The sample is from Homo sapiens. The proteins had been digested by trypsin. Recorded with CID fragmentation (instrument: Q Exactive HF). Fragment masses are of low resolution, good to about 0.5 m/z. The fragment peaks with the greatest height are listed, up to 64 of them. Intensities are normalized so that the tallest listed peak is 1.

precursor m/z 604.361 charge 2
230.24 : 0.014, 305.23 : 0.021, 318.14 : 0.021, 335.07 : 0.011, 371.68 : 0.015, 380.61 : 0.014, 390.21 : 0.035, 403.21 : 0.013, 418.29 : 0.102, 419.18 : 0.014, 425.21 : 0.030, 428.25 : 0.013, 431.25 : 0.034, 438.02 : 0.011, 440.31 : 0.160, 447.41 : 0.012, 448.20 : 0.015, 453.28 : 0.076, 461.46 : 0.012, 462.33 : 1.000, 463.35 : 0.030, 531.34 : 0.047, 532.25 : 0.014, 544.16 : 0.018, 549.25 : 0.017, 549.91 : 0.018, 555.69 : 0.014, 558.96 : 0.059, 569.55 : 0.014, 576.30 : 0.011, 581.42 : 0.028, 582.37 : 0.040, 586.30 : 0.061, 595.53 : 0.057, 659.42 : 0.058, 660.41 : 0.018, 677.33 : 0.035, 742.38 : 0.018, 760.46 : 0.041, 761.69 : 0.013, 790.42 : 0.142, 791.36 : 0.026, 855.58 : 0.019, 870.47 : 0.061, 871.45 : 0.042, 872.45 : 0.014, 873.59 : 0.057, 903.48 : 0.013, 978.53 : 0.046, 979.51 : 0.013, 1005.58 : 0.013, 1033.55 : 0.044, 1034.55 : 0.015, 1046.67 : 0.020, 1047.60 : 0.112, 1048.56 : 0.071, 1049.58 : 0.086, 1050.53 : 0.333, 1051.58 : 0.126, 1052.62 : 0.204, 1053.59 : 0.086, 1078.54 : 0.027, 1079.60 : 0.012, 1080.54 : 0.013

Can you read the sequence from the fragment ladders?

The precursor m/z of 604.361 at charge 2+ translates to a neutral mass of 1206.707 Da.

b series (read from the N-terminus; start 1.007, a proton):
b1 418.29: +417.28 = L/I with the terminal +304.21
b3 659.42: +241.13 = a gap that may be L/I + Q (this step gives no order)
b4 760.46: +101.04 = T
b5 873.59: +113.13 = L/I
b6 1033.55: +159.96 = C(+57.02)
Subtracting water and the last b ion from MH+: 156.15 = R

That gives (tmtpro)-L<gap 241.13>TLC(cam)R; these steps do not settle the rest. I and L are not distinguished.

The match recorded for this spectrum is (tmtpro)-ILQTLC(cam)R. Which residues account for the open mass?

The gap of 241.13 is LQ, calculated 241.143.
The whole peptide comes to 1206.708 Da, against 1206.707 measured.

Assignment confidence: 0.99
Identified fragments: 318.14 [y2-NH3+], 390.21 [a1+], 418.29 [b1+], 419.18 [b1+ M+1], 431.25 [y3-NH3+], 595.53 [p-H2O++], 659.42 [b3+], 660.41 [b3+ M+1], 677.33 [y5+], 760.46 [b4+], 790.42 [y6+], 791.36 [y6+ M+1], 873.59 [b5+], 1033.55 [b6+], 1034.55 [b6+ M+1]